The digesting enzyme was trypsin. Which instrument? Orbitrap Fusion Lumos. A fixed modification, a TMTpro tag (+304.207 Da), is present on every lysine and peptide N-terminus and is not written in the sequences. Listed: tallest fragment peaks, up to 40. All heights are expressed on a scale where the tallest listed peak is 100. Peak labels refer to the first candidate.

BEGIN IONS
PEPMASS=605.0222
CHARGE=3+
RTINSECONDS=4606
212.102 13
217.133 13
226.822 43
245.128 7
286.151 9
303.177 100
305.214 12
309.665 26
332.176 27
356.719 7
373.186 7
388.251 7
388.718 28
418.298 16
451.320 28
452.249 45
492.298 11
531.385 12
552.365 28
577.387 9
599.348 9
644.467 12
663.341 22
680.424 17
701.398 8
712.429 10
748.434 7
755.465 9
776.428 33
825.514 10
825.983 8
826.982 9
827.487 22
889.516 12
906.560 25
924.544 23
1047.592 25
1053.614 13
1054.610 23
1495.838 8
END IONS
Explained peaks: 452.25: b1 | 776.43: b4 | 552.37: y2 | 451.32: y1 | 924.54: y5 | 663.34: b3 | 827.49: y4 | 680.42: y3 | 889.52: b5 | 305.21: whole tag | 712.43: b4-CH4SO | 825.51: b5-CH4SO | 599.35: prec-NH3+++ | 748.43: a4 | 373.19: int(PFQ)
Suggested sequence: M[Oxidation]PNLLPFQTK
Confidence: 0.99
Calculated monoisotopic mass: 1812.0465 Da | Precursor mass error: -0.9 ppm | Explained intensity: 38% | Bond coverage: 8 of 9 | Observed mass: 1812.045 Da | Order taken from the database: P2-N3